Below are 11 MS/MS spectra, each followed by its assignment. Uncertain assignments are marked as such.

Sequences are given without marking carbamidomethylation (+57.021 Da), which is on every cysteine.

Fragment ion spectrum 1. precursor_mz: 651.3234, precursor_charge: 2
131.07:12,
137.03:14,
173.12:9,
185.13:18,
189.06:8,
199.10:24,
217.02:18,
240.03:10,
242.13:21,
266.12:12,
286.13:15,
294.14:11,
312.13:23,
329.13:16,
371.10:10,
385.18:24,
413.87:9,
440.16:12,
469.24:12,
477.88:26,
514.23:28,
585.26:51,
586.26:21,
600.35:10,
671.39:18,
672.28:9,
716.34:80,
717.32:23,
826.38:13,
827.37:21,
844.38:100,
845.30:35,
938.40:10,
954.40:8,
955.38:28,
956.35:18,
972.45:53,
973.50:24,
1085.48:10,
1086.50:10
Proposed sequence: ESLQQMAEVTR[Label:13C(6)15N(4)]
Estimated confidence: confident
Calculated monoisotopic mass: 1300.6321 Da
Fragment assignments: y7+ = 844.38; y6+ = 716.34; y8+ = 972.45; y5+ = 585.26; y7+ isotope = 845.30; y8-NH3+ = 955.38; y4+ = 514.23; y8-H2O++ = 477.88; y8+ isotope = 973.50; b2-H2O+ = 199.10; y3+ = 385.18; b6+ = 717.32; b3-H2O+ = 312.13; y7-NH3+ = 827.37; y1+ = 185.13; y8-NH3+ isotope = 956.35; b2+ = 217.02; y2+ = 286.13; y7-H2O+ = 826.38; b4-H2O+ = 440.16; y9+ = 1085.48; a2+ = 189.06; y8-H2O+ = 954.40

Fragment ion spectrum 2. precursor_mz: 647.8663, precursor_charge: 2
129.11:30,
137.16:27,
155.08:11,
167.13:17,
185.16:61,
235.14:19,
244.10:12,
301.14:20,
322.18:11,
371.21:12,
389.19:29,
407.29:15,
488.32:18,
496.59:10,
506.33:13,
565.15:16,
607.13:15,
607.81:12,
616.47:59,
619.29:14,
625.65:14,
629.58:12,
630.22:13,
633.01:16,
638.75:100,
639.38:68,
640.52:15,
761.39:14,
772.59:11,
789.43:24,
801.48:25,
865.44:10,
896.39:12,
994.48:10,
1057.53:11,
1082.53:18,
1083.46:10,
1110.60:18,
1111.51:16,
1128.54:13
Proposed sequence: R[Label:13C(6)15N(4)]ASHTLLPSHR[Label:13C(6)15N(4)]
Estimated confidence: confident
Calculated monoisotopic mass: 1293.7169 Da
Fragment assignments: precursor-H2O++ = 638.75; y1+ = 185.16; b7+ = 789.43; y4-H2O+ = 488.32; b10+ = 1110.60; y1-H2O+ = 167.13; y10++ = 565.15; y5+ = 619.29; y10+ = 1128.54; y4+ = 506.33; y2+ = 322.18; y9+ = 1057.53

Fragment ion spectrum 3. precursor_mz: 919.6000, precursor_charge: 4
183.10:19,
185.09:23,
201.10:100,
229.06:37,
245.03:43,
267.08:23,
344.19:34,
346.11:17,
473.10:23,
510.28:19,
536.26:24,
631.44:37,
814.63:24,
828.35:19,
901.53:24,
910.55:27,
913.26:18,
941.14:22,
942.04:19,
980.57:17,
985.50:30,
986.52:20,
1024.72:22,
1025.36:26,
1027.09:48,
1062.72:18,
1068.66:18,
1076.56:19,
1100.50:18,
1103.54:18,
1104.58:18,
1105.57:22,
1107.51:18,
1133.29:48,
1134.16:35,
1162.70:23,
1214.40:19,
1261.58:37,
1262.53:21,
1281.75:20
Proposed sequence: no reliable match

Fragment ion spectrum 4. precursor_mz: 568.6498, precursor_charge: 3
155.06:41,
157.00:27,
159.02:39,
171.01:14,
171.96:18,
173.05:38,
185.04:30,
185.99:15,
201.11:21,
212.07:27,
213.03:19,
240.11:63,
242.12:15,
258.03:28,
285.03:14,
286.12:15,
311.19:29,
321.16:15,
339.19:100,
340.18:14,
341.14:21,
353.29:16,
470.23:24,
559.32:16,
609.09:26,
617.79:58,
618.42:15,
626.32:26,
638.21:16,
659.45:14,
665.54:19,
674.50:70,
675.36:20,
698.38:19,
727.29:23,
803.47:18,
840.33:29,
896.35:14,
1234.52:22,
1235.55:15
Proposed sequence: VGTVIGSNK[Label:13C(6)15N(2)]LEQMPSK[Label:13C(6)15N(2)]
Estimated confidence: confident
Calculated monoisotopic mass: 1702.9259 Da
Fragment assignments: y3+ = 339.19; y12++ = 674.50; b3-H2O+ = 240.11; y11++ or b12++ = 617.79; y1+ = 155.06; y7+ = 840.33; b3+ = 258.03; b2+ = 157.00; y4+ or b5+ = 470.23; y6+ = 727.29; y11+ or b12+ = 1234.52; y2+ = 242.12; y3-H2O+ = 321.16

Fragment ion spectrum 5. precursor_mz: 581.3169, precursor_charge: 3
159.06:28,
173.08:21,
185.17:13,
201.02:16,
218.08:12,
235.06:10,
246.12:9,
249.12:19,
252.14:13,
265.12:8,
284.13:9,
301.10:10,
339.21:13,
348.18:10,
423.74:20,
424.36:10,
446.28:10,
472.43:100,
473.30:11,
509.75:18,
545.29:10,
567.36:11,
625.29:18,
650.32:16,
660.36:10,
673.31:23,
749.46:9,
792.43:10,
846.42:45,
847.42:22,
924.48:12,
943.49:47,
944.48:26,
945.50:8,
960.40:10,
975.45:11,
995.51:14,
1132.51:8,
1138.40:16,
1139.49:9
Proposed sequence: no reliable match

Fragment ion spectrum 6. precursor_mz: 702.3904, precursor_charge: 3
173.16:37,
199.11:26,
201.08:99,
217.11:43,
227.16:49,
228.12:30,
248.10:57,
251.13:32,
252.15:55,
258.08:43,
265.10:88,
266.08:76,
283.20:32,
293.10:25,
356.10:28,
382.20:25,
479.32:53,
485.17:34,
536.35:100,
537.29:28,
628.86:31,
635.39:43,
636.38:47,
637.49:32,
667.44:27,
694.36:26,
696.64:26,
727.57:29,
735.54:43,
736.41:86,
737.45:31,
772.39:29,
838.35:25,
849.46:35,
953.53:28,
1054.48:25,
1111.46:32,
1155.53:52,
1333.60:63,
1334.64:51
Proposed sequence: K[Label:13C(6)15N(2)]EAGELK[Label:13C(6)15N(2)]PEEEITVGPVQK[Label:13C(6)15N(2)]
Estimated confidence: confident
Calculated monoisotopic mass: 2104.1478 Da
Fragment assignments: y5+ = 536.35; y2-H2O+ = 265.10; y7+ = 736.41; y12+ = 1333.60; b2-H2O+ = 248.10; y4+ = 479.32; y12+ isotope = 1334.64; b6+ = 636.38; y6+ = 635.39; y13++ = 735.54; y8+ = 849.46; y2+ = 283.20; b11++ = 628.86; y7+ isotope = 737.45; b7+ = 772.39; y5+ isotope = 537.29; y12++ = 667.44; precursor-H2O+++ = 696.64; y3+ = 382.20

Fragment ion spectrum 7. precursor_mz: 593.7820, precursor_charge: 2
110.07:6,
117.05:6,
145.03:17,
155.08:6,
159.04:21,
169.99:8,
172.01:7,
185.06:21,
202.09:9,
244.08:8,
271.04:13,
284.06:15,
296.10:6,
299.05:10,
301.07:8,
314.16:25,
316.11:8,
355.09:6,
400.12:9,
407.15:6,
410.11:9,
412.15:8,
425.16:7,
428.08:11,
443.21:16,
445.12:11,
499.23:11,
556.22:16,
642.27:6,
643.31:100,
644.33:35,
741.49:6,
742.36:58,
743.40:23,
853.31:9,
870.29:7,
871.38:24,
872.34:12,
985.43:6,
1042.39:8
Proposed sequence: SGGNEVSIEER[Label:13C(6)15N(4)]
Estimated confidence: confident
Calculated monoisotopic mass: 1185.5501 Da
Fragment assignments: y5+ = 643.31; y6+ = 742.36; y5+ isotope = 644.33; y2+ = 314.16; y7+ = 871.38; y6+ isotope = 743.40; y1+ = 185.06; b2+ = 145.03; y4+ = 556.22; y3+ = 443.21; y7+ isotope = 872.34; b5-NH3+ = 428.08; b5+ = 445.12; b4-NH3+ = 299.05; y7-H2O+ = 853.31; b3+ = 202.09; b4+ = 316.11; y9+ = 1042.39; y3-H2O+ = 425.16; a2+ = 117.05; y2-H2O+ = 296.10

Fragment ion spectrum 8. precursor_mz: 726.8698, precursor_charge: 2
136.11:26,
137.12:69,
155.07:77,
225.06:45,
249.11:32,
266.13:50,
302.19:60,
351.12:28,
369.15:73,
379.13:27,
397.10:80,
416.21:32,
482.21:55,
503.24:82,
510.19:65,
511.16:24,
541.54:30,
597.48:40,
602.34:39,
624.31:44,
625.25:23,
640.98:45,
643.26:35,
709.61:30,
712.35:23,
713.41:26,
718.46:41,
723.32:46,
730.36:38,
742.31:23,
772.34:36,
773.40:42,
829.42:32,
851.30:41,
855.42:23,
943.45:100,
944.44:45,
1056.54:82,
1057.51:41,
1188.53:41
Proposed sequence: GDSHLNVQVSNFK[Label:13C(6)15N(2)]
Estimated confidence: confident
Calculated monoisotopic mass: 1451.7248 Da
Fragment assignments: y8+ = 943.45; y9+ = 1056.54; y4+ = 503.24; b4+ = 397.10; y1+ = 155.07; a4+ = 369.15; y1-H2O+ = 137.12; b5+ = 510.19; y2+ = 302.19; a5+ = 482.21; b7+ = 723.32; y8+ isotope = 944.44; y11++ = 640.98; b6+ = 624.31; b8+ = 851.30; y9+ isotope = 1057.51; y10++ = 597.48; y5+ = 602.34; y6+ = 730.36; y3+ = 416.21; y7+ = 829.42; b4-H2O+ = 379.13; y6-NH3+ = 713.41; b5+ isotope = 511.16; b6+ isotope = 625.25; y6-H2O+ = 712.35

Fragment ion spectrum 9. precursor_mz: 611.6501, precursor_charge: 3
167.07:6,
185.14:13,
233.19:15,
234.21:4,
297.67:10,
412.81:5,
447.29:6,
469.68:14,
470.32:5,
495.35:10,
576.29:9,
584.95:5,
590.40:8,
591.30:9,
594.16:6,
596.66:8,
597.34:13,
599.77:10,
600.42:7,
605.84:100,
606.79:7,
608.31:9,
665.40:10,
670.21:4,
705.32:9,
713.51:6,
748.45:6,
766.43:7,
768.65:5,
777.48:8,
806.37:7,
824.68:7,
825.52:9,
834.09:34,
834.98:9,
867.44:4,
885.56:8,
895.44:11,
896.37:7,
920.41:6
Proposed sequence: R[Label:13C(6)15N(4)]LQSIGTENTEENR[Label:13C(6)15N(4)]R[Label:13C(6)15N(4)]
Estimated confidence: confident
Calculated monoisotopic mass: 1831.9279 Da
Fragment assignments: precursor-H2O+++ = 605.84; y14++ = 834.09; y3++ = 233.19; y7++ = 469.68; y1+ = 185.14; b8+ = 895.44; y4++ = 297.67; b6+ = 665.40; b4+ = 495.35; b5-NH3+ = 591.30; y5-H2O+ = 705.32; b5+ = 608.31; b5-H2O+ = 590.40; y13++ = 777.48; b8+ isotope = 896.37; y6-H2O+ = 806.37; b7+ = 766.43; y12++ = 713.51; y4+ = 594.16; b7-H2O+ = 748.45; y7-H2O+ = 920.41; y9++ = 584.95; y6++ = 412.81

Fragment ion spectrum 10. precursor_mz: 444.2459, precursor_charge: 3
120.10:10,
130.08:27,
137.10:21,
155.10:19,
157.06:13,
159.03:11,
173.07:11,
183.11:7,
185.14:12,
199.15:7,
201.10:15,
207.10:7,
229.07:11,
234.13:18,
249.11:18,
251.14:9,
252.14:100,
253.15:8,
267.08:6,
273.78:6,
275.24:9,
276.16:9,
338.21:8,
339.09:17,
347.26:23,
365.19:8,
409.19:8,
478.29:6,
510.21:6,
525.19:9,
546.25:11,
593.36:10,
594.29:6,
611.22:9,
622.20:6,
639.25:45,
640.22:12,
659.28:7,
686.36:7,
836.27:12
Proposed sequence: GR[Label:13C(6)15N(4)]DWNVDLIPK[Label:13C(6)15N(2)]
Estimated confidence: confident
Calculated monoisotopic mass: 1329.7160 Da
Fragment assignments: y2+ = 252.14; b5+ = 639.25; y1-H2O+ = 137.10; y1+ = 155.10; y2-H2O+ = 234.13; b3+ = 339.09; b5+ isotope = 640.22; immonium W = 159.03; y5+ = 593.36; b4+ = 525.19; y3+ = 365.19; b2-NH3+ = 207.10; y3++ = 183.11; y4+ = 478.29; b5-NH3+ = 622.20

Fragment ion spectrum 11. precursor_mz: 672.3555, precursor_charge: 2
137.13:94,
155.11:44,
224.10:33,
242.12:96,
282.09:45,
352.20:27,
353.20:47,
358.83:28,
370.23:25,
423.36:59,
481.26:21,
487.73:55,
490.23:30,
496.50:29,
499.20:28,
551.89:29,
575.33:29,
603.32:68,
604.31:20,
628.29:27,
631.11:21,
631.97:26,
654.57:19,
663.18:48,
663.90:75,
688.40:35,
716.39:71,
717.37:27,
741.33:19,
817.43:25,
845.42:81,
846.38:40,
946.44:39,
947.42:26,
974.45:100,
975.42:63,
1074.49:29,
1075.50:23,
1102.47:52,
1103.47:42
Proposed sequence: R[Label:13C(6)15N(4)]DHALLEEQSK[Label:13C(6)15N(2)]
Estimated confidence: confident
Calculated monoisotopic mass: 1342.6960 Da
Fragment assignments: b8+ = 974.45; y2+ = 242.12; y1-H2O+ = 137.13; b7+ = 845.42; b6+ = 716.39; b5+ = 603.32; b8+ isotope = 975.42; b7++ = 423.36; b8++ = 487.73; b9+ = 1102.47; precursor-H2O++ = 663.18; y3-NH3+ = 353.20; b2+ = 282.09; y1+ = 155.11; b9+ isotope = 1103.47; b7+ isotope = 846.38; b4+ = 490.23; a9+ = 1074.49; a5+ = 575.33; b9++ = 551.89; b6++ = 358.83; y4+ = 499.20; y3-H2O+ = 352.20; y5+ = 628.29; b6+ isotope = 717.37; a7+ = 817.43; y3+ = 370.23; y4-H2O+ = 481.26; b5+ isotope = 604.31; y6+ = 741.33

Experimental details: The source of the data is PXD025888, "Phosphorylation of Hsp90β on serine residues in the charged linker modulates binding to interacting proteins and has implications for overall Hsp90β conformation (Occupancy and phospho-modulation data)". Material from Homo sapiens was analysed. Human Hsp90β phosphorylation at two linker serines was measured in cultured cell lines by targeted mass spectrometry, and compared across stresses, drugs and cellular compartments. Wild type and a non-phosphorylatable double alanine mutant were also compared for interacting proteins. Spectra from Orbitrap Fusion. MS2 resolution: low (0.5 m/z tolerance).